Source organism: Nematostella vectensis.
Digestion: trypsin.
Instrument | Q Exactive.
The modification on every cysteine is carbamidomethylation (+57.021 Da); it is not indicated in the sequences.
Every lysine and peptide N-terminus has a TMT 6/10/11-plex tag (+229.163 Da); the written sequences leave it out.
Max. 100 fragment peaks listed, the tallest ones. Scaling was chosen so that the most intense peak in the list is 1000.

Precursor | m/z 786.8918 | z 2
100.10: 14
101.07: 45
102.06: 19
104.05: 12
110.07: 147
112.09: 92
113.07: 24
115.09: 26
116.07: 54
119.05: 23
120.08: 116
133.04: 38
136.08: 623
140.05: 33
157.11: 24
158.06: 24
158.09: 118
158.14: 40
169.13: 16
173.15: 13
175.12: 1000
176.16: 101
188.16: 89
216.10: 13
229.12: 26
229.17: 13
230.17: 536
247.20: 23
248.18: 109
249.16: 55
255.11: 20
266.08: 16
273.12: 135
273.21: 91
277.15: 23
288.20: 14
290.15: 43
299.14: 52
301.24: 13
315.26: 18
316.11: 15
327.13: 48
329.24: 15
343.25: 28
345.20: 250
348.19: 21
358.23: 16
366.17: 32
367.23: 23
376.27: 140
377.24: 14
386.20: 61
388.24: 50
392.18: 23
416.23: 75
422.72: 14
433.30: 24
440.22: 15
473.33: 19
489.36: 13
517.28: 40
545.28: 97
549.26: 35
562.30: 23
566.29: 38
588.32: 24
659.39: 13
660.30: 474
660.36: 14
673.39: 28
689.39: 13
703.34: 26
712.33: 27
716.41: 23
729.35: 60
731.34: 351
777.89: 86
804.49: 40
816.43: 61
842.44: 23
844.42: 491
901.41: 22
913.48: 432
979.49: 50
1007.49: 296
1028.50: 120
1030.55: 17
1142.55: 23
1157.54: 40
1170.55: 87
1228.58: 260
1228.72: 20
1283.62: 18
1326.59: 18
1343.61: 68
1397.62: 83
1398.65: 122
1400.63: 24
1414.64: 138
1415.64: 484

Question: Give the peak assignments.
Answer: 175.12 = y1; 290.15 = y2; 566.29 = y4; 729.35 = y5; 842.44 = y6; 913.48 = y7; 1028.50 = y8; 1157.54 = y9; 1228.58 = y10; 345.20 = b1; 416.23 = b2; 545.28 = b3; 660.30 = b4; 731.34 = b5; 844.42 = b6; 1007.49 = b7; 1170.55 = b8; 1398.65 = b10; 157.11 = y1-H2O; 158.09 = y1-NH3; 273.12 = y2-NH3; 386.20 = y3-NH3; 549.26 = y4-NH3; 712.33 = y5-NH3; 388.24 = a2; 517.28 = a3; 703.34 = a5; 816.43 = a6; 979.49 = a7; 1142.55 = a8; 777.89 = precursor-H2O++; 229.12 = internal LD; 249.16 = internal LY-CO; 277.15 = internal LY; 299.14 = internal YY-CO; 316.11 = internal AED; 327.13 = internal YY; 348.19 = internal ALY; 392.18 = internal YLD; 440.22 = internal LYY; 102.06 = immonium E; 112.09 = immonium R-NH3; 136.08 = immonium Y; 230.17 = intact tag

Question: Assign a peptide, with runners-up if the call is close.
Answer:
1. DAEDALYYLDR, probability 99%

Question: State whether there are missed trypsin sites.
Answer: No, none.

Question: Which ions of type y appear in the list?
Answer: y1, y2, y4, y5, y6, y7, y8, y9 and y10.